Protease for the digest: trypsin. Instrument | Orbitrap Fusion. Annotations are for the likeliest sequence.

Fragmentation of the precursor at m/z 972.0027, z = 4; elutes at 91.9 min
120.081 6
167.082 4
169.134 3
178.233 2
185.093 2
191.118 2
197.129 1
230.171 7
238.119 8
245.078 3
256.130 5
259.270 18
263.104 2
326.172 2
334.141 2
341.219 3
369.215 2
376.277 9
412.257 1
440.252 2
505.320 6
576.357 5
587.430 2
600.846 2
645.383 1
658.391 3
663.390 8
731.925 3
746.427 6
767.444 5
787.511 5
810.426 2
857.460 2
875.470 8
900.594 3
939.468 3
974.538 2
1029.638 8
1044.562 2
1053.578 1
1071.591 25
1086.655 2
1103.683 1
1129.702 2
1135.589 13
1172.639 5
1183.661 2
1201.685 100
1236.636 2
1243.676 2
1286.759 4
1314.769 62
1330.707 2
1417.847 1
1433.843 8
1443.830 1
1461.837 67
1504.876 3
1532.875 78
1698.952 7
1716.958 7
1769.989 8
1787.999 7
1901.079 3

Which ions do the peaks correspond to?
376.277 is y1, 505.320 is y2, 576.357 is y3, 663.390 is y4, 810.426 is y5, 939.468 is y6, 1135.589 is y8, 1236.636 is y9, 587.430 is b1, 787.511 is b3, 900.594 is b4, 1029.638 is b5, 1086.655 is b6, 1201.685 is b7, 1314.769 is b8, 1461.837 is b9, 1532.875 is b10, 1716.958 is b12, 1787.999 is b13, 1901.079 is b14, 645.383 is y4-H2O, 746.427 is y5-CH4SO, 875.470 is y6-CH4SO, 974.538 is y7-CH4SO, 1071.591 is y8-CH4SO, 1172.639 is y9-CH4SO, 1243.676 is y10-CH4SO, 1330.707 is y11-CH4SO, 1443.830 is b9-H2O, 1698.952 is b12-H2O, 1769.989 is b13-H2O, 1433.843 is a9, 1504.876 is a10, 167.082 is PS-H2O internal, 169.134 is PV-CO internal, 185.093 is PS internal, 197.129 is PV internal, 238.119 is APS-H2O internal, 245.078 is DE internal, 256.130 is APS internal, 263.104 is FD internal, 326.172 is PVE internal, 334.141 is AFD internal, 369.215 is PSAI internal, 440.252 is PSAIA internal, 120.081 is immonium F, 230.171 is cleaved tag

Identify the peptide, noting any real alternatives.
(tmt)-K(tmt)AELEGDIFAPSAIAFDEQSATPVEM(ox)SAEK(tmt) (90%)

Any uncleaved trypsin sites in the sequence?
Yes, 1; the enzyme did not cut after K1.